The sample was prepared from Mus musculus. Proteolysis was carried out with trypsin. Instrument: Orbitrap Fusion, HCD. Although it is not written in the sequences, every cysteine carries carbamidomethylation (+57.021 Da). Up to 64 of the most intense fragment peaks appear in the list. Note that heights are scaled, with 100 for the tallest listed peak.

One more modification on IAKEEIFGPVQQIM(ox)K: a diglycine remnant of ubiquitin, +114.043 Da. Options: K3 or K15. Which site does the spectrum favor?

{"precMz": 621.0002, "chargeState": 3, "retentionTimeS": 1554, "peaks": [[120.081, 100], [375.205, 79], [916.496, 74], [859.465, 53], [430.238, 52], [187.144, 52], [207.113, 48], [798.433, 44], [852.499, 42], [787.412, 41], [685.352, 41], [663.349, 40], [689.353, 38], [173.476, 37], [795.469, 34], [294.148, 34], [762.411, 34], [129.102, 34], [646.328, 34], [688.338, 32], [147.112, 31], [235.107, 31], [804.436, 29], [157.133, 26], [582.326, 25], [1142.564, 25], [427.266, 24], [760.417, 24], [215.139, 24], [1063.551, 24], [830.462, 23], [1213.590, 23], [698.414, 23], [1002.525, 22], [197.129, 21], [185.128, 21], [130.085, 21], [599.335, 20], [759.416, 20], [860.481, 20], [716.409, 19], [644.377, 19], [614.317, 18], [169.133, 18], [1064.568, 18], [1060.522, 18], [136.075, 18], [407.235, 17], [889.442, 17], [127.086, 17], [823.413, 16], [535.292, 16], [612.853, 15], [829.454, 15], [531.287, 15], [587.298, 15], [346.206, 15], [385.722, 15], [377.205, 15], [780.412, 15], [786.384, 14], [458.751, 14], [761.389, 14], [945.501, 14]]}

Looking at y7++ at 430.238, y7 at 859.465 and y8 at 916.496, the match is with K3, not with K15. The answer is K3, corresponding to IAK(gg)EEIFGPVQQIM(ox)K.

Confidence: near certain, 99%
Annotation:
- 147.112: y1
- 294.148: y2
- 407.235: y3
- 535.292: y4
- 663.349: y5
- 762.411: y6
- 859.465: y7
- 430.238: y7++
- 916.496: y8
- 458.751: y8++
- 1063.551: y9
- 185.128: b2
- 427.266: b3
- 685.352: b5
- 798.433: b6
- 945.501: b7
- 1002.525: b8
- 129.102: y1-H2O
- 130.085: y1-NH3
- 646.328: y5-NH3
- 698.414: y6-CH4SO
- 795.469: y7-CH4SO
- 852.499: y8-CH4SO
- 780.412: b6-H2O
- 157.133: a2
- 169.133: int(PV-CO)
- 197.129: int(PV)
- 614.317: int(K(gg)EEI)
- 120.081: immonium F